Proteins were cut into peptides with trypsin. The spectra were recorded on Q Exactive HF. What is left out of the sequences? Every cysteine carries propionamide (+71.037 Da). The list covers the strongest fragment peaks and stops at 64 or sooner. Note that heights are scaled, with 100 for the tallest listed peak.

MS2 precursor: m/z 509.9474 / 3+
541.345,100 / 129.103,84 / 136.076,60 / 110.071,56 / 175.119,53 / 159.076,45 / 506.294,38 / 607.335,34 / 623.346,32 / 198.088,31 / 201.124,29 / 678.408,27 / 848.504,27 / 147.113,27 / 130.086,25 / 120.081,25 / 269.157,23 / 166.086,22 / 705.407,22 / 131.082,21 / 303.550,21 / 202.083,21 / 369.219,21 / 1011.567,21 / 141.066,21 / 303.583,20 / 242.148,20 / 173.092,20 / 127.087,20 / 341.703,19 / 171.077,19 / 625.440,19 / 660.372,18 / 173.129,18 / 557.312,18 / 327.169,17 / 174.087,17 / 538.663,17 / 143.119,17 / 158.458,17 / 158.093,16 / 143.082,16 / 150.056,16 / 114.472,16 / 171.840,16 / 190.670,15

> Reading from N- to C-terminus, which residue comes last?
Arginine, symbol R.

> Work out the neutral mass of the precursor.
Neutral mass = 3 × (m/z − 1.00728) = 1526.820 Da.

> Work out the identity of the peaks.
- 175.119: y1
- 541.345: y5
- 678.408: y6
- 848.504: y8
- 1011.567: y9
- 506.294: y9²⁺
- 607.335: y11²⁺
- 159.076: b2
- 158.093: y1-NH3
- 141.066: b2-H2O
- 198.088: b3-H2O
- 131.082: a2
- 173.129: VT-CO internal
- 201.124: VT internal
- 110.071: imm. H
- 136.076: imm. Y

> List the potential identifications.
GTGVTTYAVHPGIVR
Est. probability: 99%

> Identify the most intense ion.
m/z: 541.345 | Ion: y5 | Description: the last 5 residues (PGIVR), charge 1+

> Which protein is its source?
Retinol dehydrogenase 12 (RDH12, P59837), residues 220 to 234.

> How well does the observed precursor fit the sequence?
The calculated m/z comes out at 509.9475, for an error of -0.1 ppm.